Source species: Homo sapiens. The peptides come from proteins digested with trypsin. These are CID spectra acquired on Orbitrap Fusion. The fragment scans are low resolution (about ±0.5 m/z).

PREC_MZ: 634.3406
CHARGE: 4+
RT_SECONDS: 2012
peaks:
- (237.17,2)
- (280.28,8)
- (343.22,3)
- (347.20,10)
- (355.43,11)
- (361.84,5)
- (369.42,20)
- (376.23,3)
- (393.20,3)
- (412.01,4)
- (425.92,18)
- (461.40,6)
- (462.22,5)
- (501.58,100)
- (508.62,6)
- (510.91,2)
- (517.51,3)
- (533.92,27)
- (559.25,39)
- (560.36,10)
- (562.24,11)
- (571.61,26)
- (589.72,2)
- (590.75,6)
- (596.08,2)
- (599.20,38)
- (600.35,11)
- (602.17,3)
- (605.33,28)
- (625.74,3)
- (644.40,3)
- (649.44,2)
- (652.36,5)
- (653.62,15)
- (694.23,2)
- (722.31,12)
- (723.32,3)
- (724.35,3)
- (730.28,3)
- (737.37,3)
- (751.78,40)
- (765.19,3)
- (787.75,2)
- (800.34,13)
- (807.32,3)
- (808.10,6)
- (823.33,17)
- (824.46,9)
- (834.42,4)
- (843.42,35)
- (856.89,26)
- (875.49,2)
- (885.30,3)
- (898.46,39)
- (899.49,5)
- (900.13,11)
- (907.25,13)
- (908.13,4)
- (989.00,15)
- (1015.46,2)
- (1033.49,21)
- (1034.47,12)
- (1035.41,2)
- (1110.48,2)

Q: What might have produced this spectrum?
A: (+229.16)-LPC(+57.02)HLAVRPLDPLTYPDGDR
Confidence: secure
Could also be: none in contention

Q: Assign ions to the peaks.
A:
mz,ion
280.28,y5++
343.22,b1
347.20,y3
361.84,y6++
369.42,b4++
425.92,b5++
461.40,b6++
501.58,b11+++
510.91,b7++
533.92,b12+++
559.25,y5
560.36,y5 isotope
571.61,b13+++
605.33,b14+++
722.31,y6
723.32,y6 isotope
737.37,b4
751.78,b11++
800.34,b12++
807.32,y14++
823.33,y7
824.46,y7 isotope
843.42,y15++
856.89,b13++
898.46,b14-NH3++ or b14-H2O++
907.25,b14++
989.00,b15++
1015.46,y9-H2O
1033.49,y9
1034.47,y9 isotope

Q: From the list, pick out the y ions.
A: y3, y5, y6, y7, y9, y14 and y15.

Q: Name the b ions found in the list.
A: b1, b4, b5, b6, b7, b11, b12, b13, b14 and b15.

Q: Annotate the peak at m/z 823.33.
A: The peak at m/z 823.33 is y7: the last 7 residues (TYPDGDR), charge 1+.

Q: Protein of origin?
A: Protein FAM185A (FAM185A, Q8N0U4), residues 81 to 100.